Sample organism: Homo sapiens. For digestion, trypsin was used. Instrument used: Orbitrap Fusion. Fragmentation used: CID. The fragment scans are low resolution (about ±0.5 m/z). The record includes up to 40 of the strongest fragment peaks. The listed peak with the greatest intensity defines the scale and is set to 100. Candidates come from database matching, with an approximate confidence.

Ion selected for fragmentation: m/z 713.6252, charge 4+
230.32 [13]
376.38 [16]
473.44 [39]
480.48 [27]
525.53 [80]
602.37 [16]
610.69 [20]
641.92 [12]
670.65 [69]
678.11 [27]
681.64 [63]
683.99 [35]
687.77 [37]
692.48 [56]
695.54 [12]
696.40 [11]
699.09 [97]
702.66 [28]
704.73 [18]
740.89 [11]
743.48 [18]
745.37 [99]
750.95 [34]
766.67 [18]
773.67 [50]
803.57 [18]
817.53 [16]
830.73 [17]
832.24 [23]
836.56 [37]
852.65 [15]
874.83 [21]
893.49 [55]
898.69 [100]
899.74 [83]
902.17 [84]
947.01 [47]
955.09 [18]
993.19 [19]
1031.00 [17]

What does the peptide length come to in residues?
Peptide length = 19 residues.

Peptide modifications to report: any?
Yes, record a TMT 6/10/11-plex tag on the N-terminus, a TMT 6/10/11-plex tag on K4 and a TMT 6/10/11-plex tag on K19.

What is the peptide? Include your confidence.
(+229.16)-DQEK(+229.16)PYFSSFDSGASTNRK(+229.16), almost certain

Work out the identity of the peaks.
376.38 = y1, 473.44 = b2, 480.48 = b4²⁺, 525.53 = y8²⁺, 602.37 = b3, 610.69 = b6²⁺, 683.99 = b7²⁺, 743.48 = y12²⁺, 750.95 = y16³⁺, 836.56 = y18³⁺, 898.69 = y14²⁺, 902.17 = b11²⁺, 947.01 = y15²⁺

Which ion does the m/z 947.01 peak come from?
Assignment for m/z 947.01: y15²⁺, i.e. the last 15 residues (PYFSSFDSGASTNRK), charge 2+.

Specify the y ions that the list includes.
y1, y8, y12, y14, y15, y16 and y18.

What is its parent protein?
Nucleoporin NUP42 (NUP42, O15504), residues 74 to 92.

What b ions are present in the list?
b2, b3, b4, b6, b7 and b11.